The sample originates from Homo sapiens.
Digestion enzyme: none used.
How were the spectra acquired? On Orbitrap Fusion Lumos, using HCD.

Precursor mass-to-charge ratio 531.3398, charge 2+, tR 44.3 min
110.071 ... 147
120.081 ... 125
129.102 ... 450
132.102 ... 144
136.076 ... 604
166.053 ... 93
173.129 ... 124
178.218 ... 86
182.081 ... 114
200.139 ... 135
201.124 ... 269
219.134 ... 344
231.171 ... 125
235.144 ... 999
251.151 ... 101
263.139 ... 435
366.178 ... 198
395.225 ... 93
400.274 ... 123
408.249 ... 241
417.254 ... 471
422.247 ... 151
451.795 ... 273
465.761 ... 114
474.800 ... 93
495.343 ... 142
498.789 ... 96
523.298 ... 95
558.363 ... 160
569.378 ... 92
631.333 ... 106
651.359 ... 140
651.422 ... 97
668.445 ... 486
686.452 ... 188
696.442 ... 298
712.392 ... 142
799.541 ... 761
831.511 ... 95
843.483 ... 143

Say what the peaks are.
132.102 y1, 136.076 Imm-Y, 231.171 y2, 235.144 a2, 263.139 b2, 400.274 y7^2, 558.363 y5, 686.452 y6, 799.541 y7, 831.511 b7

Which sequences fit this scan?
YVLKKAQVL
Reliability: 99%
Probably mixed in: DIHHKVLSL (2+, m/z 531.31): 219.134 y2, 366.178 b3, 631.333 b5, 696.442 y6, 843.483 b7